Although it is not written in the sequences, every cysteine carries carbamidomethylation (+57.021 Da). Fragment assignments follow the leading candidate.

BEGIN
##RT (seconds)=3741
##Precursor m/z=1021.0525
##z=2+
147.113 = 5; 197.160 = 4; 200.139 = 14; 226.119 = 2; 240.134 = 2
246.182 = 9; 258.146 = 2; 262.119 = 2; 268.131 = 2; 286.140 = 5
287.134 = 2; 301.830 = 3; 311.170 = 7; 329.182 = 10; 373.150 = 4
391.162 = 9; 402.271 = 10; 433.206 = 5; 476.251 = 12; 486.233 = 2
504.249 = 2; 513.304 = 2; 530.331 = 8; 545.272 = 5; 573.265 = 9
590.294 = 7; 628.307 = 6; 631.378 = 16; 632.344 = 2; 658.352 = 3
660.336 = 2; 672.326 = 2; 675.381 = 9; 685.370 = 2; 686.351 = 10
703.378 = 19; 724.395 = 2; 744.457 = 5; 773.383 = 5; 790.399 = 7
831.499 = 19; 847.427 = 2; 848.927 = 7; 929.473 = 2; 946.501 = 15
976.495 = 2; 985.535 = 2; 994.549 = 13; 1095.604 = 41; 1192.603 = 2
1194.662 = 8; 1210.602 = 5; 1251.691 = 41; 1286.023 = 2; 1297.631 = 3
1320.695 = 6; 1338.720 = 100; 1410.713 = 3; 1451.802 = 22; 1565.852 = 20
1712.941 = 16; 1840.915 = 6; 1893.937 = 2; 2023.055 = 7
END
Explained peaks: 147.113 -> y1, 200.139 -> b2, 240.134 -> KE-18 internal, 246.182 -> y2, 258.146 -> KE internal, 262.119 -> FN internal, 287.134 -> TQG internal, 311.170 -> b3-18, 329.182 -> b3, 373.150 -> EFN-18 internal, 391.162 -> EFN internal, 402.271 -> y4, 476.251 -> b4, 504.249 -> EFNI internal, 513.304 -> y5-17, 530.331 -> y5, 573.265 -> b5-17, 590.294 -> b5, 631.378 -> y6, 675.381 -> a6, 685.370 -> b6-18, 686.351 -> b6-17, 703.378 -> b6, 744.457 -> y7, 773.383 -> b7-17, 790.399 -> b7, 831.499 -> y8, 847.427 -> b8, 848.927 -> b16^2, 929.473 -> b9-17, 946.501 -> b9, 985.535 -> y18^2, 994.549 -> y9, 1095.604 -> y10, 1192.603 -> b11-18, 1194.662 -> y11, 1210.602 -> b11, 1251.691 -> y12, 1297.631 -> b12, 1320.695 -> y13-18, 1338.720 -> y13, 1410.713 -> b13, 1451.802 -> y14, 1565.852 -> y15, 1712.941 -> y16
Interpretation: AKEFNISGVTYSLTQGVVK
Confidence in the match: very high, 99%
Calculated monoisotopic mass: 2040.0892 Da
Explained intensity: 89%
Protein match: NEDD8-activating enzyme E1 catalytic subunit (SMACR_05822, A0A8S8ZHT9)
Protein positions: 257-275
Measured neutral mass: 2040.090 Da
Stretches of unproven order: none

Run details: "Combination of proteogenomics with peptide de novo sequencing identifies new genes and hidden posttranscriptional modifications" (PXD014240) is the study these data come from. Sample source (organism): Sordaria macrospora. Sample details: strain: R19027 (wild type); genotype: wild type; genome: PRJNA391581; material: mycelium; time: 7 days; medium: BMM liquid medium; method: trypsin digestion, pH 8. Digested with trypsin.